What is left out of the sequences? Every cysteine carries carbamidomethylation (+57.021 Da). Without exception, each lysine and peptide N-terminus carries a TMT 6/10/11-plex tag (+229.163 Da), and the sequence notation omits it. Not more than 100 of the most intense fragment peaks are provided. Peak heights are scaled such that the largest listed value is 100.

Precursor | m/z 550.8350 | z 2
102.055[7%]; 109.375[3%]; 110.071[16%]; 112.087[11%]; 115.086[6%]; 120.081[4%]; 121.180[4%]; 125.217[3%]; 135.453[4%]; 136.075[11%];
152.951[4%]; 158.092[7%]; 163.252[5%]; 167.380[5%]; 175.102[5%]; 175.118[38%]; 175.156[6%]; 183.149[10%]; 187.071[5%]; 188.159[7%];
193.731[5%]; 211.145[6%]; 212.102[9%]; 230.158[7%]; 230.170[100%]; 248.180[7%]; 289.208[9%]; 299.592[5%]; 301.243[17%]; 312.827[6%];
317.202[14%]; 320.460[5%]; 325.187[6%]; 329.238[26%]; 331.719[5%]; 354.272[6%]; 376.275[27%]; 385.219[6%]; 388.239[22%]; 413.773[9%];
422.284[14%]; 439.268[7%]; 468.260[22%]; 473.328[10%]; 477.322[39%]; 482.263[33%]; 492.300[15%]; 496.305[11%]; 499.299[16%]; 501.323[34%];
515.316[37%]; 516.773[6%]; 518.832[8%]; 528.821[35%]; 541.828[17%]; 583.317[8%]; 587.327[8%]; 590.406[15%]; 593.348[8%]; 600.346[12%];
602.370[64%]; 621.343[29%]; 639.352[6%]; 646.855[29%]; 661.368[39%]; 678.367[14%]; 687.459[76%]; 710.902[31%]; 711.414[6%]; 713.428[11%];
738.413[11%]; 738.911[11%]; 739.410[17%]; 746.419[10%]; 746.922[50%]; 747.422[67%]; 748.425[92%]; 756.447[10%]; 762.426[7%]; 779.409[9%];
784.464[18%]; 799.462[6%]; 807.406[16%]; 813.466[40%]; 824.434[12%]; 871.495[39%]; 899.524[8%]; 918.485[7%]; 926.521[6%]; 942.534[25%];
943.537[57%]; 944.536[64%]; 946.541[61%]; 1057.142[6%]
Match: SAITPGGLR
Reliability: 99%
Lower-ranked matches: nothing close
Error: +0.2 ppm | Intensity explained: 26% | Cleavages seen: 7 of 8 | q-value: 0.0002 | Observed mass: 1099.655 Da | Order taken from the database: P5-G6
Annotated peaks: 112.087 imm(R-NH3) | 158.092 y1-NH3 | 175.118 y1 | 212.102 int. PGG | 230.170 intact tag | 289.208 a1 | 317.202 b1 | 325.187 int. PGGL | 385.219 y4-NH3 | 388.239 b2 | 473.328 a3 | 499.299 y5 | 501.323 b3 | 541.828 precursor-H2O++ | 583.317 y6-NH3 | 600.346 y6 | 602.370 b4 | 713.428 y7 | 756.447 b6 | 784.464 y8 | 813.466 b7
Apparently also in the isolation window: VYEGERPLTK, 3+, precursor 550.66. Ions: 376.275 y1 | 477.322 y2 | 492.300 b2 | 590.406 y3 | 621.343 b3 | 678.367 b4 | 687.459 y4 | 807.406 b5

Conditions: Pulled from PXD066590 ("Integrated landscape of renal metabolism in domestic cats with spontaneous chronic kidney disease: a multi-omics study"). The analysed material came from Felis catus. Recorded for this sample: material: kidney medulla. Digest: trypsin. Run on Orbitrap Fusion Lumos.